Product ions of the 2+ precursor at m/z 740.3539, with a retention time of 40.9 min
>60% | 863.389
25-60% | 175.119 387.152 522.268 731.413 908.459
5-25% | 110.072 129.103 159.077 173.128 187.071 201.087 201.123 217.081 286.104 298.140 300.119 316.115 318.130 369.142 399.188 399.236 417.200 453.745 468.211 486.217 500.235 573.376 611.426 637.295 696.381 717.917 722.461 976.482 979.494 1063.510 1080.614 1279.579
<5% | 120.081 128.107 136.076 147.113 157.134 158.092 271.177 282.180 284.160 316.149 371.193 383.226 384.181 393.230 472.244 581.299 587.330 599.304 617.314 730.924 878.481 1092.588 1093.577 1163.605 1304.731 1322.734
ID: VTDTSIPEDEAFR [0.99]
Modifications: none
Formula: C63H98N16O25
Mass error: +2.9 ppm
Share of listed intensity explained: 50%
Bond coverage: 9 of 12
From protein: Deoxyhypusine synthase family protein (MXAN_1678, Q1DBP3)
Protein positions: 115-127
Species: Myxococcus xanthus
Order not fixed by the main ion series: V1-T2, P7-E8, A11-F12
Peak labels: 120.081 -> imm F | 158.092 -> y1-17 | 173.128 -> a2 | 175.119 -> y1 | 201.087 -> internal EA | 201.123 -> b2 | 217.081 -> internal TD | 298.140 -> b3-18 | 300.119 -> internal TDT-18 | 316.115 -> internal DEA | 316.149 -> b3 | 318.130 -> internal TDT | 393.230 -> y3 | 399.188 -> b4-18 | 417.200 -> b4 | 486.217 -> b5-18 | 522.268 -> y4 | 599.304 -> b6-18 | 617.314 -> b6 | 637.295 -> y5 | 863.389 -> y7 | 976.482 -> y8 | 1063.510 -> y9 | 1279.579 -> y11

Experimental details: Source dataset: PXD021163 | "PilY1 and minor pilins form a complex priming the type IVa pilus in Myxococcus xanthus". The specimen is from Myxococcus xanthus DK 1622. Recorded for this sample: strain: DK1622 derivative. Digested with trypsin. Recorded on Q Exactive.